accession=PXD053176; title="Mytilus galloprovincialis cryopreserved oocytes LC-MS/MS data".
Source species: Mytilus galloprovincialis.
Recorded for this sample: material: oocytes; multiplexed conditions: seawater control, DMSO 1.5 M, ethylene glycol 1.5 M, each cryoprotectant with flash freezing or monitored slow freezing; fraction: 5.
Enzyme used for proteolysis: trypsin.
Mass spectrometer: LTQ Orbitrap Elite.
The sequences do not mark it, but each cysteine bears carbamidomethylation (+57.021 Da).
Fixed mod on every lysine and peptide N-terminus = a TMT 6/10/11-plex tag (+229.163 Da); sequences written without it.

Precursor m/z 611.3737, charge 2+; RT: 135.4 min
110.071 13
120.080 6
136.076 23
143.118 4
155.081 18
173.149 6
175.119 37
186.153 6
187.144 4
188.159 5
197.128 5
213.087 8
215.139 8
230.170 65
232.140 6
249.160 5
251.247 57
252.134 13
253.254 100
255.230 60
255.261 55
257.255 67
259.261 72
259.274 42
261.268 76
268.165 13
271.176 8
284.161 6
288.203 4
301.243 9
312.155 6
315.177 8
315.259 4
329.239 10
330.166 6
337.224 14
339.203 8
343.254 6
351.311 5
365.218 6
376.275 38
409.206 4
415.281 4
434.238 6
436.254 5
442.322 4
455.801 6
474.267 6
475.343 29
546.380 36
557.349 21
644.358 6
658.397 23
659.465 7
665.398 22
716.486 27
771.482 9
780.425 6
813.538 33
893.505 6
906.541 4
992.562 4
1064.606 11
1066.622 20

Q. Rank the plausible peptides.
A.
#1 VLDTLYLR [99%]

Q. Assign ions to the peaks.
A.
- whole tag, 230.170
- y1, 175.119
- imm. Y, 136.076
- b4, 658.397
- y5, 665.398
- b3, 557.349
- b1, 329.239
- a1, 301.243
- b5, 771.482
- y2-NH3, 271.176
- y3-NH3, 434.238
- y6, 780.425
- y7, 893.505
- y2, 288.203
- b2, 442.322

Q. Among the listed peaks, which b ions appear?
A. b1, b2, b3, b4 and b5.

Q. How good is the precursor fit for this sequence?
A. That is an error of -0.3 ppm, since the calculated m/z is 611.3739.